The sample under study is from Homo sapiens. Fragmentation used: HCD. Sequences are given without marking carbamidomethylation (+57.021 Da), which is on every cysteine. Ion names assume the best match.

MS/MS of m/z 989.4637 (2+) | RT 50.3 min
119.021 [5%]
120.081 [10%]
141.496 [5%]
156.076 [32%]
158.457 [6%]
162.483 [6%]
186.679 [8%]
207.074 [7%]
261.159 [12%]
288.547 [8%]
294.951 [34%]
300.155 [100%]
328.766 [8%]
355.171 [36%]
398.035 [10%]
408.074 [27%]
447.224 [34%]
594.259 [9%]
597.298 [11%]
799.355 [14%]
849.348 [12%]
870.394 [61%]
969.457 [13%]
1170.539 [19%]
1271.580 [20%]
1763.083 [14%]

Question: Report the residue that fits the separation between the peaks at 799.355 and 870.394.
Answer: Measured gap 71.039 versus residue mass 71.037: a match to alanine (A).

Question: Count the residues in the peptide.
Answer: It contains 18 residues.

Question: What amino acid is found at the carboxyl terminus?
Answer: Histidine (H).

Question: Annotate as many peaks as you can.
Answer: immonium F at 120.081, y1 at 156.076, int. IF at 261.159, b3 at 300.155, y3 at 355.171, b4 at 447.224, y5 at 597.298, y7 at 799.355, y8 at 870.394, y9 at 969.457, y11 at 1170.539, y12 at 1271.580

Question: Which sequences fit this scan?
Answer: DAIFIM[+15.9949]TSNVASDEIAQH
Assignment confidence: 99%

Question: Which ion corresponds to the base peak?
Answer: The peak at m/z 300.155 is assigned to b3, which represents the first 3 residues (DAI), charge 1+.

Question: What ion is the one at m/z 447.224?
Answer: m/z 447.224 is labelled b4, which refers to the first 4 residues (DAIF), charge 1+.

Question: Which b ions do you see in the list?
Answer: b3 and b4.